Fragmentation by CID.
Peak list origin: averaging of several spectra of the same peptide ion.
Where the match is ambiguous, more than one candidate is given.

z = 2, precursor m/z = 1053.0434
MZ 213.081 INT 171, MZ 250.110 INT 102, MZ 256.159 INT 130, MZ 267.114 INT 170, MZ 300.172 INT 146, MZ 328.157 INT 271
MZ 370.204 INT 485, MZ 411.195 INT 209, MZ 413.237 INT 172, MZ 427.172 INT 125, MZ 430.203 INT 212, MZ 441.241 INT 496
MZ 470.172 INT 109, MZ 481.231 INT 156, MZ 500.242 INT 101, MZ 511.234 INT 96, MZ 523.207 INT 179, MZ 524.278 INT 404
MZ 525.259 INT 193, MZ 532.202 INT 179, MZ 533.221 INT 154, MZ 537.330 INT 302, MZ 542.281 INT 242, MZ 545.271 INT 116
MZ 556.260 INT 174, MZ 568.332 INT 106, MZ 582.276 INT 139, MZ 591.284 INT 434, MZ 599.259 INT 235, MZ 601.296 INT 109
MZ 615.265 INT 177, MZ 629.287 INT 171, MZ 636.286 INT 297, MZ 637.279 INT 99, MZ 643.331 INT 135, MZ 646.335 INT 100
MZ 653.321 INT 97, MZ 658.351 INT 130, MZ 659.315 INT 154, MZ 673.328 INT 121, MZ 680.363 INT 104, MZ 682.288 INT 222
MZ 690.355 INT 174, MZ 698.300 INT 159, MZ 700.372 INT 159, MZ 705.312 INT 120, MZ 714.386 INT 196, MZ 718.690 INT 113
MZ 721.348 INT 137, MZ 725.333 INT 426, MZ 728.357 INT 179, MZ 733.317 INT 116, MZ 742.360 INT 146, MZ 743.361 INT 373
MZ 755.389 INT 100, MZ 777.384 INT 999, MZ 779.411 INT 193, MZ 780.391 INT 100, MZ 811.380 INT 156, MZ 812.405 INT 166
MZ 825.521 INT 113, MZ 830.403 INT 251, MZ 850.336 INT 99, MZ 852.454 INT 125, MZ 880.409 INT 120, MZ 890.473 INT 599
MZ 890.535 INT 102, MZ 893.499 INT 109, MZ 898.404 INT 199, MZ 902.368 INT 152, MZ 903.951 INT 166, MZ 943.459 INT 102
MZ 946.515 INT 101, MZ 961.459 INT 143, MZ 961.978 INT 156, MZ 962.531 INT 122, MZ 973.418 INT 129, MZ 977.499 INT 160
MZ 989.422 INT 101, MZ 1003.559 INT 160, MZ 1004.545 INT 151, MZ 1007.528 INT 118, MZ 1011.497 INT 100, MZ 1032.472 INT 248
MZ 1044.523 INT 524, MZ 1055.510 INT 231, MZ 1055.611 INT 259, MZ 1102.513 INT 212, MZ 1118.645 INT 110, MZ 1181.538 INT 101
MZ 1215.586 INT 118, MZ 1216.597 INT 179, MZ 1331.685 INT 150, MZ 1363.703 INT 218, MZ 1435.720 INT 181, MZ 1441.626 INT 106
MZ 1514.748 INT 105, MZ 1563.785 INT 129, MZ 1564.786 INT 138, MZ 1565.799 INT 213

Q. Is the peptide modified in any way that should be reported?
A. Yes. Present: carbamidomethylation on C10.

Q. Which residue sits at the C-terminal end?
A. The residue is lysine (K).

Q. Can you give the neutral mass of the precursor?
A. In daltons, 2104.072, from (m/z − 1.00728) × 2.

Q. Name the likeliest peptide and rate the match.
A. {"AINAATEASC(cam)LILSVDETVK": "99%"}

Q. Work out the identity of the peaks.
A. 370.20 (b4+), 441.24 (b5+), 524.28 (b6-H2O+), 525.26 (b6-NH3+), 542.28 (b6+), 591.28 (y5+), 653.32 (b7-H2O+), 673.33 (y6-NH3+), 690.36 (y6+), 725.33 (b8-NH3+), 742.36 (b8+), 777.38 (y7+), 811.38 (b9-H2O+), 890.47 (y8+), 903.95 (y17++), 989.42 (b10+), 1003.56 (y9+), 1044.52 (parent-NH3++), 1102.51 (b11+), 1215.59 (b12+), 1363.70 (y12+), 1514.75 (b15+), 1563.79 (y14+), 1564.79 (y14+ M+1), 1565.80 (y14+ M+2)

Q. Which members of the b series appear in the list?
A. b4, b5, b6, b8, b10, b11, b12 and b15.

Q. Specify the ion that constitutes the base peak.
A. Ion: y7+. m/z: 777.384. Corresponds to the last 7 residues (SVDETVK), charge 1+.

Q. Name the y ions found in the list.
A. y5, y6, y7, y8, y9, y12, y14 and y17.